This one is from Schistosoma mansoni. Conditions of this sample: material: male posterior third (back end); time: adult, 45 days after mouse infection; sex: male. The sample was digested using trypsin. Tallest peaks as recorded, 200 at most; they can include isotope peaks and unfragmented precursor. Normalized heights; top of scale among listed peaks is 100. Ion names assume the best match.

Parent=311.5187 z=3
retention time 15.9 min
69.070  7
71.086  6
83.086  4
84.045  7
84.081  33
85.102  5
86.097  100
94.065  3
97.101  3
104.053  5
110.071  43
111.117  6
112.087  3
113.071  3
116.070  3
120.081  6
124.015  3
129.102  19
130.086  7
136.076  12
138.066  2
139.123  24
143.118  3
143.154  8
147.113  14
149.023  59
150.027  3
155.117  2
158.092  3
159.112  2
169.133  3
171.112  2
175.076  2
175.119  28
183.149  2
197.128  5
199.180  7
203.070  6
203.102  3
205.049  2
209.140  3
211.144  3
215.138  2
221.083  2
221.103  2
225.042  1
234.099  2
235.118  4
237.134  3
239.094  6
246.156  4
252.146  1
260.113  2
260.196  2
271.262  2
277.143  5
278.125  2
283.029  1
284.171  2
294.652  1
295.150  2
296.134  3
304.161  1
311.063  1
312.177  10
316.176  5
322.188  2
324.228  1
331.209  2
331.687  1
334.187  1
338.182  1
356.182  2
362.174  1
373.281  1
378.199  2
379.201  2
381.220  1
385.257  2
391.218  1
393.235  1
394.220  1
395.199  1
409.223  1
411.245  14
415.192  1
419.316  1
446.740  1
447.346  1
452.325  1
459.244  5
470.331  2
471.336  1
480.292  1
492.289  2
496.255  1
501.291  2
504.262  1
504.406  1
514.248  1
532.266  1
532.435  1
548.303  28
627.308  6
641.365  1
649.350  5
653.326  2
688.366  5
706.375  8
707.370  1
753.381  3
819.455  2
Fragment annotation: 175.12 -> y1, 411.25 -> y3, 548.30 -> y4, 649.35 -> y5, 706.38 -> y6, 819.46 -> y7, 158.09 -> y1-NH3, 295.15 -> y2-NH3, 393.24 -> y3-H2O, 394.22 -> y3-NH3, 316.18 -> y5-H2O 2+, 688.37 -> y6-H2O, 199.18 -> a2, 143.12 -> int. LG-CO, 171.11 -> int. LG, 209.14 -> int. HV-CO, 237.13 -> int. HV, 278.13 -> int. GTH-H2O, 296.13 -> int. GTH, 338.18 -> int. THV, 395.20 -> int. GTHV, 86.10 -> immonium L/I, 110.07 -> immonium H, 112.09 -> immonium R-NH3
Call: LLGTHVHR
Posterior probability: 99%
Close rivals: nothing close
Elemental formula: C41H69N15O10
Monoisotopic mass: 931.5352 Da
Matched intensity: 43%
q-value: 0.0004
Source protein: Extracellular superoxide dismutase [Cu-Zn] (P16026)
Species: Schistosoma mansoni
Measured neutral mass: 931.534 Da